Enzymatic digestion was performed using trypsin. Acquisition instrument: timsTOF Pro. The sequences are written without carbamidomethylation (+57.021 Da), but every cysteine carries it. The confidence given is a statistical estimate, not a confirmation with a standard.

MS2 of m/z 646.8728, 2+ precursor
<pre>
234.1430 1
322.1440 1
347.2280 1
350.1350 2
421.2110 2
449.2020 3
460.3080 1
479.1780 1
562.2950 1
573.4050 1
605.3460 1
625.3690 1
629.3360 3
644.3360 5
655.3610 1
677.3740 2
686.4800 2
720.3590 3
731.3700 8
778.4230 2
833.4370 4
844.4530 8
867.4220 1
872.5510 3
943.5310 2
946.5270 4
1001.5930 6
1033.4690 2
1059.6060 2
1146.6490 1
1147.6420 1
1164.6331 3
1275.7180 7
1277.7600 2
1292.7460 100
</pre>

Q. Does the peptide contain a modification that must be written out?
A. No, there is none to report.

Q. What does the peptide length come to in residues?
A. It contains 11 residues.

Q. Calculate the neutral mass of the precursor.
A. The neutral mass is 1291.731 Da, from (m/z − 1.00728) × 2.

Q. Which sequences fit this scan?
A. KYEGEIILISK
P(correct): 0.99

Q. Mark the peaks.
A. 234.1430 -> y2; 347.2280 -> y3; 421.2110 -> b3; 460.3080 -> y4; 573.4050 -> y5; 686.4800 -> y6; 720.3590 -> b6; 833.4370 -> b7; 872.5510 -> y8; 946.5270 -> b8; 1001.5930 -> y9; 1059.6060 -> b9; 1146.6490 -> b10; 1147.6420 -> y10-NH3; 1164.6331 -> y10; 1292.7460 -> prec

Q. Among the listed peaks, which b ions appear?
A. b3, b6, b7, b8, b9 and b10.

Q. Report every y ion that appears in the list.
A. y2, y3, y4, y5, y6, y8, y9 and y10.

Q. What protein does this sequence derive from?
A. Membrane fusion protein, cobalt-zinc-cadmium efflux system (SAMN05444388_1254, A0A1M6Y228), residues 268 to 278.

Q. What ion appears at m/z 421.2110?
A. m/z 421.2110 corresponds to b3, i.e. the first 3 residues (KYE), charge 1+.